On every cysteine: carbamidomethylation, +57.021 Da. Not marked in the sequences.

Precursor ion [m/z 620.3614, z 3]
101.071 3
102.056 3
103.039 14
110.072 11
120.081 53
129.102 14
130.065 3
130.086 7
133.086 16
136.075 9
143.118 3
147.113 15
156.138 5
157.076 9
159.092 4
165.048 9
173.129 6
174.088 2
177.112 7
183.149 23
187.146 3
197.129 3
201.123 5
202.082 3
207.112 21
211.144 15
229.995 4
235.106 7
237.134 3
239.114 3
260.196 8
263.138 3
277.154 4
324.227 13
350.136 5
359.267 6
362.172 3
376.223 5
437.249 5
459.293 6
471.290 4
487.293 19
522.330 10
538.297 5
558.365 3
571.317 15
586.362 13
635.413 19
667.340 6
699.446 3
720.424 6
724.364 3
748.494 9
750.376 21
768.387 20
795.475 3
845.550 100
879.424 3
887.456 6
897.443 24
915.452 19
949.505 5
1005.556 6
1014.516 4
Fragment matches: y(1) +K at 147.113, y(2) +L at 260.196, y(3) +V at 359.267, y(4) +Y at 522.330, y(5) +L at 635.413, y(6) +I at 748.494, y(7) +P at 845.550, b(2) +SI at 201.123, b(4) +VH at 437.249, b(5) +T at 538.297, b(6) +E at 667.340, b(7) +T at 768.387, b(8) +F at 915.452, b(9) +V at 1014.516, y(1)-H2O at 129.102, y(1)-NH3 at 130.086, b(7)-H2O at 750.376, b(8)-H2O at 897.443, a(2) at 173.129, a(8) at 887.456, internal-PI-CO at 183.149, internal-VP at 197.129, internal-PI at 211.144, internal-VH at 237.134, internal-HT at 239.114, internal-YV at 263.138, internal-LY at 277.154, internal-PIL at 324.227, internal-LYV at 376.223, internal-PILY at 487.293, internal-PILYV at 586.362, internal-PILYVL at 699.446, immonium E at 102.056, immonium H at 110.072, immonium F at 120.081, immonium Y at 136.075
Sequence: SIVHTETFVPILYVLK
Certainty: very high
Modifications: none | Elemental formula: C90H143N19O23 | Calculated monoisotopic mass: 1858.0604 Da | Bond coverage: 13 of 15 | Protein match: Alpha-aminoadipic semialdehyde dehydrogenase isoform X1 (aldh7a1, A0AC58GIV1) | Species: Danio rerio | Precursor neutral mass: 1858.062 Da | Termini: one end was not made by the enzyme | Order not fixed by the main ion series: S1-I2, V3-H4

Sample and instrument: Organism: Danio rerio. Experimental condition: material: larval heads. The peptides result from digestion with trypsin. Measurements were performed with Q Exactive as the instrument. Peaks come from MaxQuant's processed lists, in which most multiply charged fragments are given as 1+.